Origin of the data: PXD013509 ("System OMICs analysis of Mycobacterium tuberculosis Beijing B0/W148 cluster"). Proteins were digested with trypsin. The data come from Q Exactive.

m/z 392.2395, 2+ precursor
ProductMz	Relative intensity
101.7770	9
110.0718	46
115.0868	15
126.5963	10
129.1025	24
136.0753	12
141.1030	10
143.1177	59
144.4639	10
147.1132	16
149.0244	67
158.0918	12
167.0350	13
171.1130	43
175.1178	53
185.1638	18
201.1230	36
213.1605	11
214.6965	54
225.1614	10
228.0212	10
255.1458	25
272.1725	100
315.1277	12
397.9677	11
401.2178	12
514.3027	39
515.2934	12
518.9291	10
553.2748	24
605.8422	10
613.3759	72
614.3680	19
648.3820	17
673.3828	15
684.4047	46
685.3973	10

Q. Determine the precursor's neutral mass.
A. Using (m/z − 1.00728) × 2, the mass is 782.464 Da.

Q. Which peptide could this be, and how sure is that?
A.
* VAVLEPR [0.99]

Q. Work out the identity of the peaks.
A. 143.1177 -> a2, 158.0918 -> y1-NH3, 171.1130 -> b2, 175.1178 -> y1, 185.1638 -> internal VL-CO, 213.1605 -> internal VL, 255.1458 -> y2-NH3, 272.1725 -> y2, 401.2178 -> y3, 514.3027 -> y4, 613.3759 -> y5, 684.4047 -> y6

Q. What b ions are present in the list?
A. b2.

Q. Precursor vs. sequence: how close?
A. The mass error is -0.8 ppm, as the calculated m/z is 392.2398.

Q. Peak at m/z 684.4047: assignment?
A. m/z: 684.4047 | Ion: y6 | Description: the last 6 residues (AVLEPR), charge 1+

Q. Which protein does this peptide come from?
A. TobH protein (A4S10_03402, A0A045IA45), residues 146 to 152; the same sequence is also encoded elsewhere (other genes: 2).